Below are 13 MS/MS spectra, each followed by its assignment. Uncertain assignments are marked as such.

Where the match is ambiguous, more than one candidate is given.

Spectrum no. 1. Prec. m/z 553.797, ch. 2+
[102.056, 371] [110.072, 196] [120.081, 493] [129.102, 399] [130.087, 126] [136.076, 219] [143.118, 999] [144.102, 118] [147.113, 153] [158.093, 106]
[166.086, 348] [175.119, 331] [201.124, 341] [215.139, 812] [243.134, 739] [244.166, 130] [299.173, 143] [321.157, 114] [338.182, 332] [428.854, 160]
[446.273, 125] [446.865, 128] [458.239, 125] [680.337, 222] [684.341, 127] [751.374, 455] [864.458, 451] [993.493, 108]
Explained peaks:
- 175.119: y1
- 338.182: y2
- 680.337: y5
- 751.374: y6
- 864.458: y7
- 993.493: y8
- 243.134: b2
- 158.093: y1-NH3
- 321.157: y2-NH3
- 215.139: a2
- 299.173: IAN internal
- 102.056: Imm-E
- 136.076: Imm-Y
Shortlist:
1) LEIANVQ(deam)YR - leaning
2) LEIAN(deam)VQYR - doubtful
Observed mass: 1105.579 Da

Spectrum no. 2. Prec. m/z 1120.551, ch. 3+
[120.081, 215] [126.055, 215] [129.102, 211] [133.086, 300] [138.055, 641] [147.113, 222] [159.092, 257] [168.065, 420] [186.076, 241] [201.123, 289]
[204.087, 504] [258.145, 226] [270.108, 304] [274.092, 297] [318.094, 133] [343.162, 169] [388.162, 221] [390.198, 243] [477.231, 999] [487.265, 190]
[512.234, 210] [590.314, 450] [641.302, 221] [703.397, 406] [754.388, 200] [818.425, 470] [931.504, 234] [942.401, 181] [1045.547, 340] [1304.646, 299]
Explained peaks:
- 147.113: y1
- 390.198: y3
- 477.231: y4
- 590.314: y5
- 703.397: y6
- 818.425: y7
- 931.504: y8
- 1045.547: y9
- 1304.646: y11
- 129.102: y1-H2O
- 258.145: y2-H2O
- 641.302: b7-H2O
- 754.388: b8-H2O
- 201.123: SI internal
- 270.108: PDG internal
- 318.094: SDD internal
- 343.162: NID internal
- 388.162: QC(cam)V internal
- 512.234: PDGLE internal
- 159.092: Imm-W
Shortlist:
1) LASGWGSITPDGLELSDDLQC(cam)VNIDLLSNEK - fairly confident
PTMs: carbamidomethylation on C21
Intensity explained: 66%
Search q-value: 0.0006
Observed mass: 3358.631 Da

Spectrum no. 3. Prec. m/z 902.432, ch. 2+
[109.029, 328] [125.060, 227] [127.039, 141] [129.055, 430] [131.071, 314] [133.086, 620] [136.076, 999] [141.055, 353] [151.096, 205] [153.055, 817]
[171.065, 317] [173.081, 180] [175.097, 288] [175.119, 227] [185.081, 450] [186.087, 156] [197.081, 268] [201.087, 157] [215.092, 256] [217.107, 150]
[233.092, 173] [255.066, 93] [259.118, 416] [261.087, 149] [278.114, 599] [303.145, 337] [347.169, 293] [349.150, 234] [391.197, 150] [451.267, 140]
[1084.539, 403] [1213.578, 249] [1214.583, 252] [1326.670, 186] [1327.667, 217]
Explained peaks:
- 175.119: y1
- 451.267: y3
- 1084.539: y9
- 1213.578: y10
- 1326.670: y11
- 278.114: b2
- 349.150: b3
- 261.087: b2-NH3
- 136.076: Imm-Y
- 1214.583: y10 isotope
- 1327.667: y11 isotope
Shortlist:
1) YNAELESGN(deam)QFVLYR - tentative
2) YNAELESGNQ(deam)FVLYR - tentative
Observed mass: 1802.849 Da

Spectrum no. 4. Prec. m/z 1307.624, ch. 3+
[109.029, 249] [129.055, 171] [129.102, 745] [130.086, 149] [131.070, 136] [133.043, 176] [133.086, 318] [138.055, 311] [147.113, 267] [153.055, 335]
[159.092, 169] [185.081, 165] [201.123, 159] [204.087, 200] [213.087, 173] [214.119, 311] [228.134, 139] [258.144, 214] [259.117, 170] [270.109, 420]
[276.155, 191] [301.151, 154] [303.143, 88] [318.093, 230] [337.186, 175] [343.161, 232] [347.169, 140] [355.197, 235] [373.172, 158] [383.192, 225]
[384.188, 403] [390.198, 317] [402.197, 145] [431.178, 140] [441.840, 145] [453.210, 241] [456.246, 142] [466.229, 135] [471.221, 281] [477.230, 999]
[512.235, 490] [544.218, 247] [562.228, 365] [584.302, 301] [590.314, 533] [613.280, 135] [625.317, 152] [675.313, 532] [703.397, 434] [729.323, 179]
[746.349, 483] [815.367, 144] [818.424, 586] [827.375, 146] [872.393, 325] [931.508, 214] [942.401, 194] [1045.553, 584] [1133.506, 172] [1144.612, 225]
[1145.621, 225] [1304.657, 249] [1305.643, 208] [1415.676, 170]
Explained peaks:
- 147.113: y1
- 276.155: y2
- 390.198: y3
- 477.230: y4
- 590.314: y5
- 703.397: y6
- 818.424: y7
- 931.508: y8
- 1045.553: y9
- 1144.612: y10
- 1304.657: y11
- 214.119: b2
- 301.151: b3
- 402.197: b4
- 562.228: b5
- 675.313: b6
- 746.349: b7
- 1133.506: b11
- 130.086: y1-NH3
- 258.144: y2-H2O
- 373.172: y3-NH3
- 1415.676: y12-NH3
- 384.188: b4-H2O
- 544.218: b5-H2O
- 815.367: b8-H2O
- 872.393: b9-H2O
- 129.102: a1
- 201.123: SI internal
- 213.087: PD internal
- 228.134: NI internal
- 270.109: PDG internal
- 318.093: SDD internal
- 343.161: NID internal
- 383.192: PDGL internal
- 431.178: LSDD internal
- 456.246: NIDL internal
- 512.235: PDGLE internal
- 625.317: PDGLEL internal
- 133.043: Imm-C(cam)
- 159.092: Imm-W
- 1145.621: y10 isotope
Shortlist:
1) (cam)-VGSTC(cam)LASGWGSITPDGLELSDDLQC(cam)VNIDLLSNEK - leaning
Observed mass: 3919.850 Da

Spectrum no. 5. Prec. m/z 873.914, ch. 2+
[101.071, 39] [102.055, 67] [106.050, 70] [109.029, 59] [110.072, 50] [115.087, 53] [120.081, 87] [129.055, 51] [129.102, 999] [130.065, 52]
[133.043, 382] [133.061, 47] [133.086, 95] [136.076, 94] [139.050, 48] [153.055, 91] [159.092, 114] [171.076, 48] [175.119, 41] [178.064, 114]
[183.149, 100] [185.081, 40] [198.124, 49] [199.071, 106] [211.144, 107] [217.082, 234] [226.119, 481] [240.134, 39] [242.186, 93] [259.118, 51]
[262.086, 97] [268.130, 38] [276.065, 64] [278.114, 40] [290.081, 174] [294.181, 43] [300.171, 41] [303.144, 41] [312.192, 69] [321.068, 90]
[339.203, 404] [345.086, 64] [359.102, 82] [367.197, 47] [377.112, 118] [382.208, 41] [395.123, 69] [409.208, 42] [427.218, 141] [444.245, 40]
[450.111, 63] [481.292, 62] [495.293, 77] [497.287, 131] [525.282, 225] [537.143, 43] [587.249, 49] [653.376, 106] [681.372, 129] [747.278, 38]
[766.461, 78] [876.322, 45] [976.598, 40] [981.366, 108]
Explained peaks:
- 106.050: y1
- 395.123: y3
- 981.366: y8
- 242.186: b2
- 766.461: b6
- 976.598: b8
- 217.082: y2-H2O
- 377.112: y3-H2O
- 537.143: y4-H2O
- 101.071: Imm-Q
- 102.055: Imm-E
- 133.043: Imm-C(cam)
- 159.092: Imm-W
Shortlist:
1) IKPQLWPLTDC(cam)C(cam)ES - leaning
Observed mass: 1745.813 Da

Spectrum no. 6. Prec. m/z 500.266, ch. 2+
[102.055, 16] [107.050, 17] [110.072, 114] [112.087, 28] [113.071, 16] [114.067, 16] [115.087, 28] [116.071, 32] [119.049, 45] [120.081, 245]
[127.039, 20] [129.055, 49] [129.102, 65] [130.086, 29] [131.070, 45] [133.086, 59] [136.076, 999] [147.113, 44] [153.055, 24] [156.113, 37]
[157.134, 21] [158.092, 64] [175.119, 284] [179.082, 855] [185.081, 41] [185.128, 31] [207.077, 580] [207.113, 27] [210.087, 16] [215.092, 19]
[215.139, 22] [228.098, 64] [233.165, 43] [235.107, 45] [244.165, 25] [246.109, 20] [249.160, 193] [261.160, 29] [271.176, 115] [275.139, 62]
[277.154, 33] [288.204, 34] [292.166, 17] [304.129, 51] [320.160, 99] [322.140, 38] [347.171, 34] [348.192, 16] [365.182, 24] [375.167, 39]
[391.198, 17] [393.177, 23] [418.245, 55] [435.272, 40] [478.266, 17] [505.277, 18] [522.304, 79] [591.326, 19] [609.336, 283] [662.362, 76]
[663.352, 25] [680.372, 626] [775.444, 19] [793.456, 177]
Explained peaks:
- 175.119: y1
- 288.204: y2
- 435.272: y3
- 522.304: y4
- 609.336: y5
- 680.372: y6
- 793.456: y7
- 207.077: b1
- 320.160: b2
- 391.198: b3
- 158.092: y1-NH3
- 271.176: y2-NH3
- 418.245: y3-NH3
- 505.277: y4-NH3
- 591.326: y5-H2O
- 662.362: y6-H2O
- 663.352: y6-NH3
- 775.444: y7-H2O
- 179.082: a1
- 292.166: a2
- 157.134: IA-CO internal
- 185.128: IA internal
- 207.113: SF-CO internal
- 228.098: ASS-H2O internal
- 233.165: FL-CO internal
- 235.107: SF internal
- 246.109: ASS internal
- 261.160: FL internal
- 304.129: SSF-H2O internal
- 322.140: SSF internal
- 348.192: SFL internal
- 393.177: ASSF internal
- 112.087: Imm-R-NH3
- 120.081: Imm-F
- 136.076: Imm-Y
Shortlist:
1) (carb)-YIASSFLR - fairly confident
PTMs: carbamylation on the N-terminus
Intensity explained: 81%
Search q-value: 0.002
Observed mass: 998.517 Da

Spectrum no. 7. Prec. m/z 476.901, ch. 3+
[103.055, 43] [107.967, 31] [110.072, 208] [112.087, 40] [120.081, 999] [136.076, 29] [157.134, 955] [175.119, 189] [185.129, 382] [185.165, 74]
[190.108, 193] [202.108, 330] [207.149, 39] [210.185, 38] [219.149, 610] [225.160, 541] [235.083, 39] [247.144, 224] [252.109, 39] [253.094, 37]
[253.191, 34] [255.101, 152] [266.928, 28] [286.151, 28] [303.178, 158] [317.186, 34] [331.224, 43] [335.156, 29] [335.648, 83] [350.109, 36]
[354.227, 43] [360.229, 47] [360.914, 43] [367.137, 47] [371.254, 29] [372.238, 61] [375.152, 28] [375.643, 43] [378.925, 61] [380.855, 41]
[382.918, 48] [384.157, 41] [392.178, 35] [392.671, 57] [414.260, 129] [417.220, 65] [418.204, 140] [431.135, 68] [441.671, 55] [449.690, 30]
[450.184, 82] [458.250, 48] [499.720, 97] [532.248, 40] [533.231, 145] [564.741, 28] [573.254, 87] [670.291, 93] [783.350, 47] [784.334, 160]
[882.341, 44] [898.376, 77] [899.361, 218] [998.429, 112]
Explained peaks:
- 175.119: y1
- 303.178: y2
- 418.204: y3
- 533.231: y4
- 670.291: y5
- 335.648: y5²⁺
- 784.334: y6
- 392.671: y6²⁺
- 899.361: y7
- 450.184: y7²⁺
- 998.429: y8
- 499.720: y8²⁺
- 573.254: y9²⁺
- 185.129: b2
- 286.151: y2-NH3
- 384.157: y6-NH3²⁺
- 882.341: y7-NH3
- 441.671: y7-NH3²⁺
- 564.741: y9-NH3²⁺
- 157.134: a2
- 219.149: VF-CO internal
- 247.144: VF internal
- 252.109: NH internal
- 253.094: HD internal
- 360.229: LVF internal
- 367.137: DNH internal
- 110.072: Imm-H
- 112.087: Imm-R-NH3
- 120.081: Imm-F
Shortlist:
1) ALVFVDNHDN(deam)QR - fairly confident
PTMs: deamidation on N10
Intensity explained: 67%
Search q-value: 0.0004
Observed mass: 1427.681 Da

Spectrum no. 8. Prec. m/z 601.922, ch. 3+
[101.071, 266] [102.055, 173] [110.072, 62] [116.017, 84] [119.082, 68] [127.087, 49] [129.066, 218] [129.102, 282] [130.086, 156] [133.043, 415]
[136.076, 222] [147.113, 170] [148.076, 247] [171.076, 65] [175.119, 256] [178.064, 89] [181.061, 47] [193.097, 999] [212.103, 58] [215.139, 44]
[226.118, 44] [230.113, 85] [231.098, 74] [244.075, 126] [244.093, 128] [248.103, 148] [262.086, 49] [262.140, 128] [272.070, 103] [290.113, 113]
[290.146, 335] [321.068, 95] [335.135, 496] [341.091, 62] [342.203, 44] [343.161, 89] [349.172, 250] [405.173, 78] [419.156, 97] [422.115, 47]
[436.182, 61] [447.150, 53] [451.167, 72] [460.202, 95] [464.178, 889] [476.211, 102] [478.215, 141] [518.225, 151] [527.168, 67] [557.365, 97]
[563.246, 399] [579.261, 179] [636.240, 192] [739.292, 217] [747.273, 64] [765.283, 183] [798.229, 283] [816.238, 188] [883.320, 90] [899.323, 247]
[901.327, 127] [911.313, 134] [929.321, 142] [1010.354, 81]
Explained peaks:
- 147.113: y1
- 262.140: y2
- 349.172: y3
- 478.215: y4
- 579.261: y5
- 739.292: y6
- 899.323: y7
- 335.135: b2
- 464.178: b3
- 563.246: b4
- 129.102: y1-H2O
- 130.086: y1-NH3
- 460.202: y4-H2O
- 231.098: y4-NH3²⁺
- 1010.354: y8-NH3
- 447.150: b3-NH3
- 193.097: a1
- 436.182: a3
- 212.103: TQ-H2O internal
- 215.139: LT internal
- 230.113: TQ internal
- 244.075: C(cam)T-H2O internal
- 244.093: NE internal
- 262.086: C(cam)T internal
- 321.068: C(cam)C(cam) internal
- 342.203: EVL internal
- 343.161: NEV internal
- 422.115: C(cam)C(cam)T internal
- 101.071: Imm-Q
- 102.055: Imm-E
- 133.043: Imm-C(cam)
- 136.076: Imm-Y
Shortlist:
1) (cam)-YNEVLTQC(cam)C(cam)TESDK - leaning
Observed mass: 1802.744 Da

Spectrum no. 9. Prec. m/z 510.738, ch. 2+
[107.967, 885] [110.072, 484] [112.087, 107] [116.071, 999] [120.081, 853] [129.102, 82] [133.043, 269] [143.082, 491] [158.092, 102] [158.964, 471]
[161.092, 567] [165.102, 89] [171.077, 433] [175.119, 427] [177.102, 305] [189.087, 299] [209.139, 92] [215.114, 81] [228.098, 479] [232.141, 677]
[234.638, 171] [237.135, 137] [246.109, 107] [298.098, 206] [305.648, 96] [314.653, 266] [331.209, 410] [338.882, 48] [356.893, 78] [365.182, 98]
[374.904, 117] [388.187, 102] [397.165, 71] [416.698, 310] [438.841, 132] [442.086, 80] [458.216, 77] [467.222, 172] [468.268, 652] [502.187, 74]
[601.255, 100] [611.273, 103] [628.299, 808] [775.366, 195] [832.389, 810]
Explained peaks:
- 175.119: y1
- 232.141: y2
- 331.209: y3
- 468.268: y4
- 234.638: y4²⁺
- 628.299: y5
- 314.653: y5²⁺
- 775.366: y6
- 388.187: y6²⁺
- 832.389: y7
- 416.698: y7²⁺
- 467.222: y8²⁺
- 189.087: b2
- 246.109: b3
- 158.092: y1-NH3
- 215.114: y2-NH3
- 611.273: y5-NH3
- 458.216: y8-H2O²⁺
- 171.077: b2-H2O
- 228.098: b3-H2O
- 161.092: a2
- 209.139: HV-CO internal
- 237.135: HV internal
- 298.098: C(cam)H internal
- 397.165: C(cam)HV internal
- 502.187: GFC(cam)H internal
- 110.072: Imm-H
- 112.087: Imm-R-NH3
- 120.081: Imm-F
- 133.043: Imm-C(cam)
Shortlist:
1) STGFC(cam)HVGR - confident
PTMs: carbamidomethylation on C5
Intensity explained: 70%
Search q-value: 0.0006
Observed mass: 1019.461 Da

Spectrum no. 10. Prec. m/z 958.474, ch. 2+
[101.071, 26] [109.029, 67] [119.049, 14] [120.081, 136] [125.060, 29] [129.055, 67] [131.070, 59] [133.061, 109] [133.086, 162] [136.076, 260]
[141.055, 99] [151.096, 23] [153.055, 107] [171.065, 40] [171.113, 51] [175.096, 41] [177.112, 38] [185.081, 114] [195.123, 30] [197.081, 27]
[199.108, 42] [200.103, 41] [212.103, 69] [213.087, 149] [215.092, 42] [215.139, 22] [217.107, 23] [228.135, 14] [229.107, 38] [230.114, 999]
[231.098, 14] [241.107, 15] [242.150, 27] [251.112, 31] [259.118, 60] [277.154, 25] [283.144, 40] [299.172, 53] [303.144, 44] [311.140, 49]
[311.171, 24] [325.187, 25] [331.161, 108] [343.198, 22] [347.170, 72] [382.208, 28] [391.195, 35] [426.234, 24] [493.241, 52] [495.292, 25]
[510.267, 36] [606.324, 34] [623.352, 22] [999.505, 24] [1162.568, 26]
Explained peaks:
- 133.061: y1
- 230.114: y2
- 331.161: y3
- 200.103: b2
- 299.172: b3
- 999.505: b9
- 1162.568: b10
- 212.103: y2-H2O
- 213.087: y2-NH3
- 426.234: y4-H2O
- 510.267: b5-H2O
- 623.352: b6-H2O
- 101.071: a1
- 171.113: AV internal
- 199.108: TP internal
- 215.139: TI internal
- 228.135: VQ internal
- 231.098: TE internal
- 242.150: IQ internal
- 277.154: YL internal
- 283.144: YF-CO internal
- 311.140: YF internal
- 325.187: QTI-H2O internal
- 343.198: QTI internal
- 120.081: Imm-F
- 136.076: Imm-Y
Shortlist:
1) QAVQTIQTEYFYLTPN - fairly confident
PTMs: none
Intensity explained: 63%
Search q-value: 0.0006
Species: Rattus norvegicus
Observed mass: 1914.933 Da

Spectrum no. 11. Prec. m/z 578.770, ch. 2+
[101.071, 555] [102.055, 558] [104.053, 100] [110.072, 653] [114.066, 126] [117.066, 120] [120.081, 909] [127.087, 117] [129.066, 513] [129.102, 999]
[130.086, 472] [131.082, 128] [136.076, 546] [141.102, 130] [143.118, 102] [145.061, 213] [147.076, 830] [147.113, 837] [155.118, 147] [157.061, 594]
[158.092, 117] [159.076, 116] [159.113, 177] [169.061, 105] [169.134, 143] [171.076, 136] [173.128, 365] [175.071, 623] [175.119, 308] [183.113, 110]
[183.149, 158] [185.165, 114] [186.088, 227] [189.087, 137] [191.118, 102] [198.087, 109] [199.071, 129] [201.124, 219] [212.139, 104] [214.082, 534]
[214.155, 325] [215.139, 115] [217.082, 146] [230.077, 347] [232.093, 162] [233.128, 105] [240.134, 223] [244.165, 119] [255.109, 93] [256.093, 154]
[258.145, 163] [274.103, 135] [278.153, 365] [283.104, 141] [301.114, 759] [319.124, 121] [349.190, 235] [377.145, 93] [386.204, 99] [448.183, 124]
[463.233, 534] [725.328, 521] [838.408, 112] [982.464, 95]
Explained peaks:
- 147.113: y1
- 278.153: y2
- 349.190: y3
- 463.233: y4
- 725.328: y6
- 838.408: y7
- 982.464: y9
- 175.071: b2
- 232.093: b3
- 319.124: b4
- 129.102: y1-H2O
- 130.086: y1-NH3
- 157.061: b2-H2O
- 214.082: b3-H2O
- 301.114: b4-H2O
- 147.076: a2
- 117.066: SG-CO internal
- 145.061: SG internal
- 158.092: NA-CO internal
- 173.128: SL-CO internal
- 183.113: SL-H2O internal
- 186.088: NA internal
- 201.124: SL internal
- 230.077: N(deam)N internal
- 240.134: GSL-H2O internal
- 258.145: GSL internal
- 377.145: FN(deam)N internal
- 448.183: FN(deam)NA internal
- 104.053: Imm-M
- 120.081: Imm-F
Shortlist:
1) SSGSLFN(deam)NAMK - fairly confident
PTMs: deamidation on N7
Intensity explained: 62%
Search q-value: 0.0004
Observed mass: 1155.525 Da

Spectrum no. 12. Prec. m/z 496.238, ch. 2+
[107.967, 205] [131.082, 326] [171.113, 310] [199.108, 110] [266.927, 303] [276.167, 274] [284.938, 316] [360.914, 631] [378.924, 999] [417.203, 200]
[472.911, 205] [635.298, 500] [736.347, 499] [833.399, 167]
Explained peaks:
- 276.167: y2
- 635.298: y5
- 736.347: y6
- 833.399: y7
- 417.203: y7²⁺
- 131.082: a2
Shortlist:
1) SAPTTEETR - confident
PTMs: none
Intensity explained: 39%
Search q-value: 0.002
Observed mass: 990.461 Da

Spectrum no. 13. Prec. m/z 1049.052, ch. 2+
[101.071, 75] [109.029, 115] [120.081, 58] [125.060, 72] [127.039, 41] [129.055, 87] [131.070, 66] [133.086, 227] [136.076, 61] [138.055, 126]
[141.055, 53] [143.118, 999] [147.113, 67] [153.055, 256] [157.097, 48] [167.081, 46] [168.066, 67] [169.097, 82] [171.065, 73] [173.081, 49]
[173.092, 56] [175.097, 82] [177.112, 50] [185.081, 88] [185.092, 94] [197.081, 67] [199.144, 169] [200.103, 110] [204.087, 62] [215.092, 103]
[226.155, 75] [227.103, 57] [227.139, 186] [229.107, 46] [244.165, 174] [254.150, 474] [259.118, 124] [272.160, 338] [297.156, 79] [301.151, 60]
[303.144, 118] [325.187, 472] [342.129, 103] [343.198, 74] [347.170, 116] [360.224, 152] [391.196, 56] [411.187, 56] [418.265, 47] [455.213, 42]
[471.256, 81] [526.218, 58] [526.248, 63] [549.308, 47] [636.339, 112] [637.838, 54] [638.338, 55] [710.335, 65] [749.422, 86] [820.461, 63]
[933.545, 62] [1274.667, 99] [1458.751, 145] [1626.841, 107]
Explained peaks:
- 147.113: y1
- 418.265: y4
- 549.308: y5
- 636.339: y6
- 749.422: y7
- 820.461: y8
- 933.545: y9
- 1274.667: y12
- 637.838: y12²⁺
- 1458.751: y14
- 1626.841: y16
- 272.160: b2
- 343.198: b3
- 471.256: b4
- 254.150: b2-H2O
- 325.187: b3-H2O
- 143.118: a1
- 244.165: a2
- 157.097: PS-CO internal
- 167.081: PS-H2O internal
- 169.097: PA internal
- 173.092: TA internal
- 185.092: PS internal
- 200.103: AQ internal
- 227.103: PE internal
- 297.156: AQP internal
- 301.151: TAQ internal
- 342.129: PED internal
- 411.187: PSPE internal
- 455.213: PEDL internal
- 526.218: PSPED internal
- 526.248: PEDLA internal
- 101.071: Imm-Q
- 638.338: y12²⁺ isotope
Shortlist:
1) (cam)-LTAQPAPSPEDLALSMGTIK - leaning
Observed mass: 2096.089 Da

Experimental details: This one is from Rattus norvegicus. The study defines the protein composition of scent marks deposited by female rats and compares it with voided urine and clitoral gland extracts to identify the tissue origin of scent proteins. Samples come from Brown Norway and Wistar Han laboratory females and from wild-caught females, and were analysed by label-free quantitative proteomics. Enzymatic digestion was performed using trypsin.